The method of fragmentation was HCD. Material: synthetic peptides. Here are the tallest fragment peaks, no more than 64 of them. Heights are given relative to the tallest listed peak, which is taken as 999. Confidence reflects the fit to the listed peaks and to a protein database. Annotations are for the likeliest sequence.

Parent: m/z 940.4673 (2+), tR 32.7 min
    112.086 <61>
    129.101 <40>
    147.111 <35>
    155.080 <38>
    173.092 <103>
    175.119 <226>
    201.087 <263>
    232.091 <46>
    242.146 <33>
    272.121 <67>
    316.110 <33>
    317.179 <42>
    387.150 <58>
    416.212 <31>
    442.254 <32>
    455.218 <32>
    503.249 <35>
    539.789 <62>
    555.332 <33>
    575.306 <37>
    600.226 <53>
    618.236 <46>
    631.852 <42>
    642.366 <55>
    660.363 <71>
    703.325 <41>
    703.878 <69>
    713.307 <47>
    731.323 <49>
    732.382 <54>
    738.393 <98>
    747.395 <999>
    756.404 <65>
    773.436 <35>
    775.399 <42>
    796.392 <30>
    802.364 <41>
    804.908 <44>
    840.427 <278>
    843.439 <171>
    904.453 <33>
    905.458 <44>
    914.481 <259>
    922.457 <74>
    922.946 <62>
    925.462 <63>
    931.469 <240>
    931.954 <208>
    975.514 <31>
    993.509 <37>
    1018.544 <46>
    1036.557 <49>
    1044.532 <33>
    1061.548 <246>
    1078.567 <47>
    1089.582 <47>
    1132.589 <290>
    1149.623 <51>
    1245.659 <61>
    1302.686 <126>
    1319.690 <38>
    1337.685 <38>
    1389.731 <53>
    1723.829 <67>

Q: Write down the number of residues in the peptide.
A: The peptide is 18 residues long.

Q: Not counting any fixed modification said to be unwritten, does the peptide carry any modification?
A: Negative.

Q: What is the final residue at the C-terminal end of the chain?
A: Arginine, written R.

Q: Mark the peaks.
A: 747.395 = y14^2, 1132.589 = y10-17, 840.427 = y16^2, 201.087 = b2, 914.481 = y8-17, 1061.548 = y9-17, 931.469 = precursor-18^2, 175.119 = y1, 931.954 = precursor-17^2, 843.439 = y7-17, 1302.686 = y12-17, 173.092 = a2, 738.393 = y14-18^2, 660.363 = y12^2, 703.878 = y13^2, 272.121 = b3, 756.404 = y6-17, 539.789 = y9^2, 112.086 = R-17 immonium, 1245.659 = y11-17, 387.150 = b4, 642.366 = y5-17, 1389.731 = y13-17, 600.226 = b7-18, 1149.623 = y10, 731.323 = b8, 1078.567 = y9, 713.307 = b8-18, 618.236 = b7, 232.091 = SSG internal, 804.908 = y15^2, 631.852 = y11^2, 703.325 = a8, 802.364 = b9, 575.306 = y10^2, 773.436 = y6, 555.332 = y4-17, 442.254 = y3-17, 796.392 = y15-17^2

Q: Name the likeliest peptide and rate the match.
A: AEADSSGLAFASNSLQRR [0.99]

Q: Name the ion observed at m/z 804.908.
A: The signal at m/z 804.908 is annotated y15^2: the last 15 residues (DSSGLAFASNSLQRR), charge 2+.

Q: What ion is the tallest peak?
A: The ion y14^2 accounts for m/z 747.395: the last 14 residues (SSGLAFASNSLQRR), charge 2+.

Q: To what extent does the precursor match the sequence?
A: Calc. m/z 940.4665, error +0.9 ppm.